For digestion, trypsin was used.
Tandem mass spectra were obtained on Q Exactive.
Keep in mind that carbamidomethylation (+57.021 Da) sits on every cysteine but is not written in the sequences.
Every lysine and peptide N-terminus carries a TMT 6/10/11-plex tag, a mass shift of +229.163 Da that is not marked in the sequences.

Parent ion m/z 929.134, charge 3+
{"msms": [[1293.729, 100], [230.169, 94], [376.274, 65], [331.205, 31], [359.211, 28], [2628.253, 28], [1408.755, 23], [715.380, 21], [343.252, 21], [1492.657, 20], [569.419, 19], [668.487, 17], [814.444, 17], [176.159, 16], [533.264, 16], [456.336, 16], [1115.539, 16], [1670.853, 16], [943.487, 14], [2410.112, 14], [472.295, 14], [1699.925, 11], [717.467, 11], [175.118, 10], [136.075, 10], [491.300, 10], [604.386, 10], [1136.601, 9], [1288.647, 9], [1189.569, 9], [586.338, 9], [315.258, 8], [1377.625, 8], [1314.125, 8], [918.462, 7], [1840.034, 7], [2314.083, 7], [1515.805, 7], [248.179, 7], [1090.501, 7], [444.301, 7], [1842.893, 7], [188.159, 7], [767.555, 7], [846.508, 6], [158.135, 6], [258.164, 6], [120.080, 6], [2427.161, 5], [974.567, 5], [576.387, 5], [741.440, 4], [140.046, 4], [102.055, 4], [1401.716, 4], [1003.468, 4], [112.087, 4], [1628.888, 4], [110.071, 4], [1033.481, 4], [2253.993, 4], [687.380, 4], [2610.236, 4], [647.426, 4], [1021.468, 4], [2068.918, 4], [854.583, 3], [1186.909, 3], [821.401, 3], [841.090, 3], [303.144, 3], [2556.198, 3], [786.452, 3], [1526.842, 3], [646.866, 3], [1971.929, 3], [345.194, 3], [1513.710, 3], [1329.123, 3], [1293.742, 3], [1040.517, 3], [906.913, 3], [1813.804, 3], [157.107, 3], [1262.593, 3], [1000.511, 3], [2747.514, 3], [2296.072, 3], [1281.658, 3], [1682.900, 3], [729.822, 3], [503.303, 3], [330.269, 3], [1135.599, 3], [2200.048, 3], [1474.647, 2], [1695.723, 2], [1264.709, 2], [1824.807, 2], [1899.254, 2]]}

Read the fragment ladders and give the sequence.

For precursor m/z 929.134 and charge 3+: neutral mass 2784.380 Da.

The y-ion series, read from the C-terminus, with a start of 19.018 (water plus a proton):
y1 376.274: +357.256 = K(+229.16)
y2 491.300: +115.026 = D
y3 604.386: +113.086 = L/I
y4 717.467: +113.081 = L/I
y5 846.508: +129.041 = E
y6 974.567: +128.059 = Q
y8 1293.742: +319.175 = a gap (could be R + Y, in either order)
y9 1408.755: +115.013 = D
y11 1670.853: +262.098 = a gap (could be D + F, or M + M, in either order)
y13 1842.893: +172.040 = a gap (could be D + G, in either order)
y14 1971.929: +129.036 = E
y16 2200.048: +228.119 = a gap (could be D + L/I, or E + V, in either order)
y17 2314.083: +114.035 = N
y18 2427.161: +113.078 = L/I
From the last y ion to the intact peptide (MH+): 358.23 = E with the terminal +229.16

b series (read from the N-terminus; start 1.007, a proton):
b1 359.211: +358.204 = E with the terminal +229.16
b2 472.295: +113.084 = L/I
b3 586.338: +114.043 = N
b4 715.380: +129.042 = E
b5 814.444: +99.064 = V
b6 943.487: +129.043 = E
b7 1000.511: +57.024 = G
b8 1115.539: +115.028 = D
b9 1262.593: +147.054 = F
b10 1377.625: +115.032 = D
b11 1492.657: +115.032 = D
b? 2068.918: +576.261 = unidentified residues
b? 2410.112: +341.194 = unidentified residues
Remaining mass between the last b ion and MH+ - H2O: 357.26 = K(+229.16)

These steps get as far as ELNEVEGDFDD[319.175]QELLDK, leaving the gaps open. I and L are not distinguished.

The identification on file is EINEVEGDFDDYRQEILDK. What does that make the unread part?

319.175: YR, 319.164 by calculation
Total: 2784.386 Da calculated, 2784.380 Da from the precursor.

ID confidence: confident
Interpreted peaks:
whole tag	230.17
y_1	376.27
b_1	359.21
y_9	1408.76
b_4	715.38
b_11	1492.66
b_5	814.44
b_8	1115.54
y_11	1670.85
b_6	943.49
b_18	2410.11
b_2	472.30
y_4	717.47
imm. Y	136.08
y_2	491.30
y_3	604.39
b_3	586.34
b_10	1377.63
y_17	2314.08
a_2	444.30
y_13	1842.89
y_5	846.51
imm. F	120.08
y_18	2427.16
y_6	974.57
imm. E	102.06
imm. R-NH3	112.09
a_4	687.38
b_15	2068.92
a_5	786.45
y_14	1971.93
y_8	1293.74
b_9	1262.59
b_7	1000.51
y_17-H2O	2296.07
y_16	2200.05
b_11-H2O	1474.65